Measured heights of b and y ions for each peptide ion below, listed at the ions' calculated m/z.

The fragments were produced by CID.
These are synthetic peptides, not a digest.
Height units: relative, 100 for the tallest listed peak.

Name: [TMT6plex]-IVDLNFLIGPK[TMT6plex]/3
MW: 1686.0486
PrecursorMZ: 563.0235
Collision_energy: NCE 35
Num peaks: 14
237.168 11 y2²⁺
322.221 11 y4²⁺
376.276 10 y1
378.763 3 y5²⁺
452.297 2 y6²⁺
473.328 100 y2
530.350 92 y3
643.434 21 y4
670.434 10 b4
756.518 2 y5
784.477 7 b5
931.545 15 b6
1044.629 11 b7
1214.735 2 b9

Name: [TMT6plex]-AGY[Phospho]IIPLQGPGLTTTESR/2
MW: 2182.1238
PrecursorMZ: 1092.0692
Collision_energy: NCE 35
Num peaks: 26
358.229 2 b2
492.241 2 y4
573.791 3 y11²⁺
593.289 3 y5
601.258 12 b3
694.337 6 y6
714.343 25 b4
807.421 3 y7
827.427 80 b5
864.442 2 y8
924.479 4 b6
961.495 14 y9
1018.516 32 y10
1037.563 14 b7
1146.575 7 y11
1165.622 19 b8
1222.643 8 b9
1259.659 3 y12
1356.712 100 y13
1376.718 1 b11
1469.796 10 y14
1489.802 4 b12
1582.880 3 y15
1825.910 1 y16
1882.931 3 y17
1921.987 2 b16

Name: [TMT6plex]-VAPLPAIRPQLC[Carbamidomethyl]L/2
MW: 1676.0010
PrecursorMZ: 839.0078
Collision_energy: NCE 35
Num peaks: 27
292.133 2 y2
329.239 36 b1
400.276 45 b2
405.217 2 y3
497.328 5 b3
524.347 9 b8²⁺
534.305 2 y9²⁺
590.847 1 y10²⁺
610.413 23 b4
630.328 9 y5
636.903 5 b10²⁺
674.892 3 y12²⁺
693.445 7 b11²⁺
707.465 3 b5
773.460 22 b12²⁺
778.502 9 b6
786.429 14 y6
891.586 6 b7
899.513 3 y7
970.550 2 y8
1047.688 8 b8
1067.603 46 y9
1144.740 1 b9
1180.687 6 y10
1277.740 100 y11
1348.777 55 y12
1385.883 1 b11

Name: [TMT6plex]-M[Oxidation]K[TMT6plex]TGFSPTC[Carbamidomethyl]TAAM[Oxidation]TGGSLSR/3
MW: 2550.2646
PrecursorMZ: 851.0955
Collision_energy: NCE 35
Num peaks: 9
520.304 1 b5²⁺
563.820 2 b6²⁺
576.310 1 y6
677.358 1 y7
713.327 1 y14²⁺
793.410 2 b10²⁺
824.393 3 y8
830.377 100 y16²⁺
895.430 1 y9

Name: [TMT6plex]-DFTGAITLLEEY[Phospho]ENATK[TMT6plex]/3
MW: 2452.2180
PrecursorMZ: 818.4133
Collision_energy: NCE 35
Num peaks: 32
331.705 3 y4²⁺
345.197 3 b1
376.276 74 y1
477.323 40 y2
492.266 4 b2
517.742 4 y6²⁺
548.361 18 y3
582.263 20 y7²⁺
593.313 5 b3
646.784 19 y8²⁺
650.335 8 b4
662.403 18 y4
703.326 20 y9²⁺
721.372 14 b5
759.868 19 y10²⁺
791.446 100 y5
810.392 15 y11²⁺
834.456 24 b6
866.934 5 y12²⁺
902.453 5 y13²⁺
930.963 7 y14²⁺
935.504 21 b7
981.487 9 y15²⁺
1034.476 13 y6
1048.588 23 b8
1055.021 5 y16²⁺
1161.672 29 b9
1163.518 31 y7
1290.714 11 b10
1292.561 9 y8
1405.645 2 y9
1419.757 4 b11

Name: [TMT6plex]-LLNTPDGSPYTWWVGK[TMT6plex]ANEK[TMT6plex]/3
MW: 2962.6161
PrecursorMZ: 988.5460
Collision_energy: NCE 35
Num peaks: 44
343.254 14 b1
345.703 2 y4²⁺
376.276 13 y1
456.338 13 b2
505.318 5 y2
524.332 3 y5²⁺
552.843 14 y6²⁺
570.381 22 b3
602.377 9 y7²⁺
619.361 11 y3
671.429 26 b4
690.398 18 y4
695.416 15 y8²⁺
788.456 13 y9²⁺
838.980 16 y10²⁺
883.509 51 b6
920.512 2 y11²⁺
940.530 7 b7
969.038 16 y12²⁺
1012.554 3 y13²⁺
1027.562 27 b8
1041.065 100 y14²⁺
1047.656 9 y5
1098.578 4 y15²⁺
1104.678 50 y6
1124.615 4 b9
1137.620 8 b16²⁺
1147.104 63 y16²⁺
1173.138 7 b17²⁺
1197.628 14 y17²⁺
1203.746 27 y7
1230.160 3 b18²⁺
1254.650 17 y18²⁺
1287.678 6 b10
1294.681 16 b19²⁺
1311.192 18 y19²⁺
1388.726 7 b11
1389.825 19 y8
1574.805 4 b12
1575.905 8 y9
1676.952 3 y10
1760.885 2 b13
1859.953 3 b14
1937.068 2 y12